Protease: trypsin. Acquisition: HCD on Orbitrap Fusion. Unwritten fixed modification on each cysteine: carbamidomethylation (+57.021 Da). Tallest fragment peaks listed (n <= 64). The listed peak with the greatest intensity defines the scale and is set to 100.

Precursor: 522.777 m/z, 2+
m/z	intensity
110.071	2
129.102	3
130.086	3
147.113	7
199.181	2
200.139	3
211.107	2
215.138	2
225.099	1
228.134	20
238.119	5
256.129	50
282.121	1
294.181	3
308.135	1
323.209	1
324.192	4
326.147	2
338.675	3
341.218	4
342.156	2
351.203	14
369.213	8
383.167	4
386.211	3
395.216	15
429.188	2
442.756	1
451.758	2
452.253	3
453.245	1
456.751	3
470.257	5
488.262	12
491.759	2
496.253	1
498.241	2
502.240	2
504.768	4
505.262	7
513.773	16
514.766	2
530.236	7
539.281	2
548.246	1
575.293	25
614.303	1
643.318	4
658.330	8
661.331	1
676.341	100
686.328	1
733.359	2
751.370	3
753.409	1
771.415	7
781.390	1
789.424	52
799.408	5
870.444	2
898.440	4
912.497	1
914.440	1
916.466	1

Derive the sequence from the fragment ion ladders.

The precursor at m/z 522.777 with charge 2+ has a neutral mass of 1043.539 Da.

y series, read from the C-terminus, starting from water plus a proton (19.018):
y1 147.113: +128.095 = K
y2 294.181: +147.068 = F
y3 351.203: +57.022 = G
y4 488.262: +137.059 = H
y5 575.293: +87.031 = S
y6 676.341: +101.048 = T
y7 789.424: +113.083 = L/I
End of the y ladder to MH+: 255.12 = a gap that this step does not resolve

b ladder (N-terminus first), start = proton (1.007):
b? 256.129: +255.122 = a gap that this step does not resolve
b? 369.213: +113.084 = L/I
b? 470.257: +101.044 = T
b? 751.370: +281.113 = a gap that this step does not resolve
b? 898.440: +147.070 = F
MH+ less water exceeds the last b ion by 128.10, corresponding to K

From these steps alone: [255.122 Da]LTSHGFK. L is written for L/I.

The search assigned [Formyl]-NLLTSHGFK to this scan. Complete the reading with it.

- [Formyl]-NL: calculated 255.122, observed 255.122
The peptide's calculated mass is 1043.540 Da.

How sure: 0.85
Peak identities: 676.341: y6+; 789.424: y7+; 256.129: b2+; 575.293: y5+; 228.134: a2+; 513.773: parent-H2O++; 395.216: y7++; 351.203: y3+; 488.262: y4+; 369.213: b3+; 658.330: y6-H2O+; 771.415: y7-H2O+; 147.113: y1+; 238.119: b2-H2O+; 470.257: b4+; 383.167: int. TSHG; 898.440: b8+; 341.218: a3+; 294.181: y2+; 452.253: b4-H2O+; 130.086: y1-NH3+; 129.102: y1-H2O+; 751.370: b7+; 338.675: y6++; 386.211: y7-H2O++; 326.147: int. TSH; 870.444: a8+; 110.071: H immonium; 342.156: int. HGF; 429.188: int. SHGF; 215.138: int. LT; 733.359: b7-H2O+; 451.758: y8++; 539.281: b5-H2O+; 442.756: y8-H2O++; 308.135: int. TSH-H2O; 282.121: int. SHG; 225.099: int. SH